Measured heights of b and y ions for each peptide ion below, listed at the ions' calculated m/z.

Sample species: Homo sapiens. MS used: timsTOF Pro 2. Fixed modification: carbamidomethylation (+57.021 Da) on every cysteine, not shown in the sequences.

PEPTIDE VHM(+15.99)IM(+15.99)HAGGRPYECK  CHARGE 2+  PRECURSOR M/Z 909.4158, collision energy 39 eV
384.170   40.8 <b3>,
852.385   31.3 <b7>,
852.403   29.6 <y6>,
909.407   30.7 <b8>,
909.425   100.0 <y7>,
1321.578   20.7 <y11>,
1434.662   25.1 <y12>

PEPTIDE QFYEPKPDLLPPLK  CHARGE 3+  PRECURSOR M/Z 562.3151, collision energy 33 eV
446.779   53.4 <y8^2+>,
454.302   25.6 <y4>,
567.386   49.6 <y5>,
616.322   36.1 <b10^2+>,
680.471   55.6 <y6>,
892.550   100.0 <y8>

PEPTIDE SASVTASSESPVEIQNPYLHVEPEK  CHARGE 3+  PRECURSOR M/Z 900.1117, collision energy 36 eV
246.108   52.7 <b3>,
345.177   45.5 <b4>,
373.208   70.6 <y3>,
446.225   54.4 <b5>,
502.251   46.4 <y4>,
507.766   63.4 <y8^2+>,
517.262   76.8 <b6>,
556.293   46.4 <y9^2+>,
604.294   24.1 <b7>,
613.314   33.9 <y10^2+>,
733.886   50.9 <y12^2+>,
907.400   51.8 <b10>,
939.983   91.1 <y16^2+>,
1048.021   50.0 <y18^2+>,
1049.508   100.0 <b20^2+>,
1091.537   77.7 <y19^2+>,
1127.055   50.0 <y20^2+>,
1177.579   65.2 <y21^2+>,
1270.629   26.8 <y23^2+>,
1466.764   64.3 <y12>

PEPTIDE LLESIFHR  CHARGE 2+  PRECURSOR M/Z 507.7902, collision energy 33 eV
227.175   18.7 <b2>,
312.178   12.2 <y2>,
356.218   15.3 <b3>,
443.250   6.5 <b4>,
459.246   6.8 <y3>,
572.330   22.6 <y4>,
659.362   14.0 <y5>,
788.405   100.0 <y6>,
901.489   23.4 <y7>